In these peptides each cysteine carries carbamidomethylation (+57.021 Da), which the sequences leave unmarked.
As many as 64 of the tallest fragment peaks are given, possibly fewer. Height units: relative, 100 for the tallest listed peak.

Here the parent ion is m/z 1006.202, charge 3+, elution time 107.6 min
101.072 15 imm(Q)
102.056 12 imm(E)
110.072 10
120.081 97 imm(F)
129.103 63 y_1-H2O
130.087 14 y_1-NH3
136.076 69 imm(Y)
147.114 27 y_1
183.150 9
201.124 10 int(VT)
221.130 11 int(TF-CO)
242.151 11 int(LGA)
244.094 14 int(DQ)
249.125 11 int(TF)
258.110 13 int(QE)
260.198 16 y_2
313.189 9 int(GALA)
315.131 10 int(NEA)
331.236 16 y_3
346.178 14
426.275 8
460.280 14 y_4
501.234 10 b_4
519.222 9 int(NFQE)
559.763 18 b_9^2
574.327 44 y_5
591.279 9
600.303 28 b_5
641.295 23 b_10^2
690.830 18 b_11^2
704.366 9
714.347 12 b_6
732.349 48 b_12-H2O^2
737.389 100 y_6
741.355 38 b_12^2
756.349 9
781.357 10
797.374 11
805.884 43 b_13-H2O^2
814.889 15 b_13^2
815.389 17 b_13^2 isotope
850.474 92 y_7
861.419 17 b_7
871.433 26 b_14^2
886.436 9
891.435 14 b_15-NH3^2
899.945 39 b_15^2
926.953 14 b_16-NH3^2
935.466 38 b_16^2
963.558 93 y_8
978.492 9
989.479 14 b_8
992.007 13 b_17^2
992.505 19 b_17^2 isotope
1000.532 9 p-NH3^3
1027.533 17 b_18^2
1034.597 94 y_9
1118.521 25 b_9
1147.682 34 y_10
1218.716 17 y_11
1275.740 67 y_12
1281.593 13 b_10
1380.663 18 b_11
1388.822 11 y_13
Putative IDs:
#1 KDQEVNFQEYVTFLGALALIYNEALK	very high
Formula: C140H214N32O42
Monoisotopic mass: 3015.5593 Da
Bond coverage: 22 of 25
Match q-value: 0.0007
From protein: Protein S100-A6 (S100A6, P06703)
Taxon: Homo sapiens
Cleavage: one end was not made by the enzyme
Residues whose order the peaks leave open: K1-E4

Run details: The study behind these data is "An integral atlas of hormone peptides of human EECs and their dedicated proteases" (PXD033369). Sample source (organism): Homo sapiens. Sample details: genotype: PCSK1 knockout. Peptides were generated by digestion with trypsin. Mass spectrometer: Orbitrap Exploris 480.